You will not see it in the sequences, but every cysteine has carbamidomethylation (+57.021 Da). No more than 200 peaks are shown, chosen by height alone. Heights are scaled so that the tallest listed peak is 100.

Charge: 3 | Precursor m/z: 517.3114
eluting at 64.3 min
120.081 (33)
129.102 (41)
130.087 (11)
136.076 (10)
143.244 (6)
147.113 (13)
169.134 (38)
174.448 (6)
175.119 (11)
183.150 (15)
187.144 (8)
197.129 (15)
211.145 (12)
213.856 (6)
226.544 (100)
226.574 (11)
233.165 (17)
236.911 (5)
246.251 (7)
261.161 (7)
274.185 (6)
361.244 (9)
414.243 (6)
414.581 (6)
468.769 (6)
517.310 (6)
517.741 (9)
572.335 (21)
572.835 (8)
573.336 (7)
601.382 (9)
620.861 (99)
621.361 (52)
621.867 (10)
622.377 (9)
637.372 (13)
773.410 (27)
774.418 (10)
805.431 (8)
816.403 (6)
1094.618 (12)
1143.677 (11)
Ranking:
- LPVPPLKDTIDTLK (prob. 90%)
Calculated mass: 1548.9127 Da | Mass error: -0.2 ppm | Explained intensity: 45% | From protein: Choline/carnitine acyltransferase domain-containing protein (FOMPIDRAFT_1117071, S8EDA4) | Residues: 33-46
Fragment ions: 129.102 is y1-H2O, 130.087 is y1-NH3, 147.113 is y1, 183.150 is a2, 211.145 is b2, 361.244 is y3, 414.243 is y11+++, 414.581 is y11+++ M+1, 517.310 is p+++, 572.335 is y10++, 572.835 is y10++ M+1, 573.336 is y10++ M+2, 620.861 is y11++, 621.361 is y11++ M+1, 621.867 is y11++ M+2, 805.431 is y7

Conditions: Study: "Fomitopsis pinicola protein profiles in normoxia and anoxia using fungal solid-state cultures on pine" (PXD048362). The sample analysed here came from Fomitopsis pinicola. The digesting enzyme was trypsin. MS/MS acquired on Orbitrap Exploris 480.